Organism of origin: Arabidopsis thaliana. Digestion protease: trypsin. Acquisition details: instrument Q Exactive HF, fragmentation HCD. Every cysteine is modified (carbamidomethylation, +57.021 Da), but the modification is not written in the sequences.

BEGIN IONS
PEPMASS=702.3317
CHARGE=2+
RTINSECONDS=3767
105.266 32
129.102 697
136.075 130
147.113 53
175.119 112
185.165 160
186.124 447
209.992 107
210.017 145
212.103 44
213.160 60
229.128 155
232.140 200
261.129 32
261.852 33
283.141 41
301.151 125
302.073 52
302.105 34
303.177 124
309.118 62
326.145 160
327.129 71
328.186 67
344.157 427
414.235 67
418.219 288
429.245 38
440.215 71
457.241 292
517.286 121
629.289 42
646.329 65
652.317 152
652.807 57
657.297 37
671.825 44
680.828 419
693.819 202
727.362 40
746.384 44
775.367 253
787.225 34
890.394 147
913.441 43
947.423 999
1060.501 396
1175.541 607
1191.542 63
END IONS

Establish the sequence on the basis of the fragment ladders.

Since the precursor at m/z 702.3317 has charge 2+, its neutral mass is 1402.649 Da.

y fragments, read from the C-terminus, starting with one water and one proton (19.018):
y1 175.119: +156.101 = R
y2 232.140: +57.021 = G
y3 418.219: +186.079 = W
y4 517.286: +99.067 = V
y5 646.329: +129.043 = E
y6 775.367: +129.038 = E
y7 890.394: +115.027 = D
y8 947.423: +57.029 = G
y9 1060.501: +113.078 = L/I
y10 1175.541: +115.040 = D
What remains between the final y ion and the whole peptide (MH+)? 228.12 = possibly D + L/I, or E + V (order not shown)

Stepping through the b ions from the N-terminus, beginning from a proton (1.007):
b2 229.128: +228.121 = possibly D + L/I, or E + V (order not shown)
b3 344.157: +115.029 = D
b4 457.241: +113.084 = L/I
b6 629.289: +172.048 = possibly D + G (order not shown)

Putting the steps together: <gap 228.121>DLGDEEVWGR. This is not a full sequence. L = Leu or Ile.

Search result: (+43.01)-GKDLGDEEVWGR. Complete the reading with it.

228.121 Da is (+43.01)-GK, whose residues add up to 228.122.
Peptide mass: 1402.648 Da (calculated).

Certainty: good, 90%
Peak identities: {"y(1) +R": 175.12, "y(2) +G": 232.14, "y(3) +W": 418.22, "y(4) +V": 517.29, "y(5) +E": 646.33, "y(6) +E": 775.37, "y(7) +D": 890.39, "y(8) +G": 947.42, "y(9) +L": 1060.50, "y(10) +D": 1175.54, "y(11)^2 +K": 652.32, "b(2) +(+43.01)-GK": 229.13, "b(3) +D": 344.16, "b(4) +L": 457.24, "b(6) +GD": 629.29, "b(2)-17": 212.10, "b(3)-18": 326.15, "b(3)-17": 327.13, "b(4)-17": 440.22, "a(4)": 429.25, "p-17^2": 693.82, "internal-KDLG": 414.24}